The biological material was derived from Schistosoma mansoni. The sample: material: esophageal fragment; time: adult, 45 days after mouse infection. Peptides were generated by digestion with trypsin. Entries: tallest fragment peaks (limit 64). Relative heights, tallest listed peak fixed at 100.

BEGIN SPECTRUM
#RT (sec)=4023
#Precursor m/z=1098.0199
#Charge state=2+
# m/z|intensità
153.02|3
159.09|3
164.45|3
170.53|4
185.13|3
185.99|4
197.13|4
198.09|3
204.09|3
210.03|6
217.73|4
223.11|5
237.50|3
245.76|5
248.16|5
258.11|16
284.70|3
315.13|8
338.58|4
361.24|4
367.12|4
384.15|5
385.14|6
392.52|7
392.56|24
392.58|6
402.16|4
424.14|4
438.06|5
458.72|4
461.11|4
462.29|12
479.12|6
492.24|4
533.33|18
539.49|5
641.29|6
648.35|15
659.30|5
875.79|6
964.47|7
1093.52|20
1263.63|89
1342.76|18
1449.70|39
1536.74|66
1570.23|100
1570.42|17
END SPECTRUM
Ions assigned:
m/z 1263.63: y(12)
m/z 1536.74: y(14)
m/z 1449.70: y(13)
m/z 1093.52: y(10)
m/z 533.33: y(5)
m/z 258.11: internal QE
m/z 648.35: y(6)
m/z 462.29: y(4)
m/z 315.13: internal QEG
m/z 964.47: y(9)
m/z 641.29: b(7)-18
m/z 385.14: b(4)-17
m/z 659.30: b(7)
m/z 384.15: b(4)-18
m/z 248.16: y(2)
m/z 361.24: y(3)
m/z 402.16: b(4)
m/z 159.09: imm. W
Best match: GSQEGSISWGLENMADATLTK (almost certain)
PTMs: none
Chemical formula: C92H147N25O35S
Share of listed intensity explained: 55%
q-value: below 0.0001
Source protein: Ubiquitin conjugating enzyme variant (Q2MK72)
Residues: 31-51
Organism: Schistosoma mansoni
Neutral mass: 2194.025 Da
Order not shown by the fragments: G1-E4, G5-I7, G10-L11, N13-A15, T20-K21